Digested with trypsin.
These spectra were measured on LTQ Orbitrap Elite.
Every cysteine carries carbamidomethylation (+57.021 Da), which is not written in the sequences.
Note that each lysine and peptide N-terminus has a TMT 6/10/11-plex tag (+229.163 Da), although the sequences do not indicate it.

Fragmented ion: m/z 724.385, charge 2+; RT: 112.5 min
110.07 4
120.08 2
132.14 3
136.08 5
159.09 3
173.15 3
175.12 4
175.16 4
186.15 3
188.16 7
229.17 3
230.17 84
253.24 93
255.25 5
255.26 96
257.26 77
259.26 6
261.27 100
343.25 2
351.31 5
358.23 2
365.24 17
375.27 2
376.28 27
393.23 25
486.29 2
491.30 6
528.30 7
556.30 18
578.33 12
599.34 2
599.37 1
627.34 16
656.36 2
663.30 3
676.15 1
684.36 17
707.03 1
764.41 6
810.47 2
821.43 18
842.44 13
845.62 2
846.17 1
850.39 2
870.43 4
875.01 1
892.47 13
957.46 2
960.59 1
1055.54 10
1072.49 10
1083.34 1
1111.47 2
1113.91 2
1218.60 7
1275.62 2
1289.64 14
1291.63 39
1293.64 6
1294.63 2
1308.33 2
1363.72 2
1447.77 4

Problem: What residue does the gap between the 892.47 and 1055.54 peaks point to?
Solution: The spacing comes out at 163.07. That corresponds to tyrosine (Y), residue mass 163.06.

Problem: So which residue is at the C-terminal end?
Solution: Lysine (K)

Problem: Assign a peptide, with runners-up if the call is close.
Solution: YYAGWSDK [secure, 99%]

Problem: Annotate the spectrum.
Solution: 230.17 tag ion | 376.28 y1 | 393.23 b1 | 556.30 b2 | 821.43 y5 | 684.36 b4 | 365.24 a1 | 627.34 b3 | 892.47 y6 | 842.44 a5 | 578.33 y3 | 1072.49 b7 | 1055.54 y7 | 528.30 a2 | 764.41 y4 | 491.30 y2 | 136.08 immonium Y | 1447.77 prec | 870.43 b5 | 159.09 immonium W | 599.34 a3 | 957.46 b6 | 656.36 a4

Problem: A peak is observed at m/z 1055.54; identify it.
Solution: The peak at m/z 1055.54 is y7: the last 7 residues (YAGWSDK), charge 1+.

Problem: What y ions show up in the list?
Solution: y1, y2, y3, y4, y5, y6 and y7.

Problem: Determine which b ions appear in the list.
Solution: b1, b2, b3, b4, b5, b6 and b7.

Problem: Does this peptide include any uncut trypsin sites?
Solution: Missed cleavages: none.